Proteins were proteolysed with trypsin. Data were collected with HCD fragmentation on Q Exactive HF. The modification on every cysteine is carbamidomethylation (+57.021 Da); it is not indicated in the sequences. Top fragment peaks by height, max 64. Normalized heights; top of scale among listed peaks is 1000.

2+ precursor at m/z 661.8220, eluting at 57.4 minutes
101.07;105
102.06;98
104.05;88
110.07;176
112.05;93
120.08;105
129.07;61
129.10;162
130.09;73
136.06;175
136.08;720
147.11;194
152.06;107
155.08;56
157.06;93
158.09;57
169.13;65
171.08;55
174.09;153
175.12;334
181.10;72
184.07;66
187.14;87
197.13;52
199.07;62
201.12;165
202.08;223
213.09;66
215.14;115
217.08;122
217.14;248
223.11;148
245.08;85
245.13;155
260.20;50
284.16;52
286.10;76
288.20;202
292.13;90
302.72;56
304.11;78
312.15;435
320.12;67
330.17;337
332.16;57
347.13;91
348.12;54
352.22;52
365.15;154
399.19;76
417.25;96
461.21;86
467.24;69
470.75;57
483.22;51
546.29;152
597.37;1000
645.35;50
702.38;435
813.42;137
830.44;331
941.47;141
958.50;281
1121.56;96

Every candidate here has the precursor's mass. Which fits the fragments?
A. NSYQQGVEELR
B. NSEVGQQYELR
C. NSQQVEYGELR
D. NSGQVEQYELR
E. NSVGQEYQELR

A
Matched fragment ions of the b and y series: 11 for A, 5 for B, 5 for C, 5 for D and 5 for E.

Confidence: 99%
What each peak is: 101.07 imm(Q) | 102.06 imm(E) | 136.08 imm(Y) | 158.09 y1-NH3 | 174.09 a2 | 175.12 y1 | 184.07 b2-H2O | 202.08 b2 | 288.20 y2 | 292.13 internal YQ | 347.13 b3-H2O | 348.12 b3-NH3 | 365.15 b3 | 417.25 y3 | 470.75 y8-H2O++ | 546.29 y4 | 645.35 y5 | 702.38 y6 | 813.42 y7-NH3 | 830.44 y7 | 941.47 y8-NH3 | 958.50 y8 | 1121.56 y9